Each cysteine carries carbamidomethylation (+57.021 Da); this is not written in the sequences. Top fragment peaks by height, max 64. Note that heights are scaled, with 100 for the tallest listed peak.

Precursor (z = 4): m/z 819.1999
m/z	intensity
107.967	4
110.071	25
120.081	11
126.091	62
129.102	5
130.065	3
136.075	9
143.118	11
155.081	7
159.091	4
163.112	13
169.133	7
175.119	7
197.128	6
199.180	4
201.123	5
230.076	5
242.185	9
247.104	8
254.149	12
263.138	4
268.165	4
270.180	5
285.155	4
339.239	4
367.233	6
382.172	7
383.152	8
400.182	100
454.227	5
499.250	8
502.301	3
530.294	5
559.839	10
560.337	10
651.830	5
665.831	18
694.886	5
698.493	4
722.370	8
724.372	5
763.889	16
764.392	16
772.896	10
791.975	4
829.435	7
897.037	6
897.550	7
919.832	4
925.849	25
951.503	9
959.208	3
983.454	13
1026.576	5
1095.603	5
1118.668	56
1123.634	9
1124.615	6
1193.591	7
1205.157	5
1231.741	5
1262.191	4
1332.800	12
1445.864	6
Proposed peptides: {"DNK[Acetyl]VPGVLYGHGSDPLHLTLPGHELLLALR": 0.90}
Modified residues: acetylation on K3; Formula: C149H237N41O42; Backbone bonds with an ion: 14 of 29; Source protein: Large ribosomal subunit protein bL25 (rplY, Q9K3T9); Residues: 25-54; Organism: Streptomyces coelicolor; Order not fixed by the main ion series: D1-N2, P5-L8, G10-H11, G12-D14, P15-L16, P21-E24, L25-L29
Ion assignments: 110.07: Imm-H, 126.09: Imm-K(ac)-NH3, 136.08: Imm-Y, 143.12: Imm-K(ac), 155.08: int. PG, 169.13: int. VP-CO, 175.12: y_1, 197.13: int. VP, 230.08: b_2, 242.19: int. K[Acetyl]V-CO, 254.15: int. VPG, 268.17: int. LPG, 270.18: int. K[Acetyl]V, 285.16: int. NK[Acetyl], 367.23: int. K[Acetyl]VP, 382.17: b_3-H2O, 383.15: b_3-NH3, 400.18: b_3, 499.25: b_4, 502.30: y_9-H2O^2+, 530.29: int. PGVLY, 559.84: y_10^2+, 560.34: y_10^2+ isotope, 698.49: y_6, 791.98: y_14^2+, 897.04: y_16^2+, 925.85: y_26^3+, 1026.58: y_19^2+, 1118.67: y_10, 1123.63: y_21^2+, 1205.16: y_22^2+, 1231.74: y_11, 1332.80: y_12, 1445.86: y_13

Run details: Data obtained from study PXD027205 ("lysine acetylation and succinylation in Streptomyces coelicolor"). The sample was taken from Streptomyces coelicolor. Conditions of this sample: strain: M145; material: mycelium cells; medium: TSB with 50 mM glucose; time: log phase, 2 days. Digested with trypsin. Instrument: Q Exactive HF-X, HCD.